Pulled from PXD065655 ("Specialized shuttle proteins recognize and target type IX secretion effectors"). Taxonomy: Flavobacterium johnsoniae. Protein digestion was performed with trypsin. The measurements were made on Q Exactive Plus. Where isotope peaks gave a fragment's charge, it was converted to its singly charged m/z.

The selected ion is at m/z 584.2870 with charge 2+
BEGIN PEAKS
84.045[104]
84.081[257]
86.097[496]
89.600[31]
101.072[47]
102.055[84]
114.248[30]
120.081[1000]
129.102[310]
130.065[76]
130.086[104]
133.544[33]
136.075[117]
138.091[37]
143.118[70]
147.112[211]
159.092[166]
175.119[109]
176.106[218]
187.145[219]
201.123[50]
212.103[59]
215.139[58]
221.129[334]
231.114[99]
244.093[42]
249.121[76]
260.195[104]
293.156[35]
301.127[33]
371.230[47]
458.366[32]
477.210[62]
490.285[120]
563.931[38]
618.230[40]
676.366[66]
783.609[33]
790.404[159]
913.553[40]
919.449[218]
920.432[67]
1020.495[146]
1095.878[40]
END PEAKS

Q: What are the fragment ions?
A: y1 at 147.112, y2 at 260.195, y4 at 490.285, y5 at 676.366, y6 at 790.404, y7 at 919.449, y8 at 1020.495, b2 at 249.121, y1-18 at 129.102, y1-17 at 130.086, y3-18 at 371.230, b2-18 at 231.114, a2 at 221.129, internal EN at 244.093, internal NW at 301.127, E-18 immonium at 84.045, K-17 immonium at 84.081, L/I immonium at 86.097, E immonium at 102.055, F immonium at 120.081, W immonium at 159.092

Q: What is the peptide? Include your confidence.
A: FTENWTEIK [near certain, 99%]

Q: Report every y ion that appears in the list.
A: y1, y2, y4, y5, y6, y7 and y8.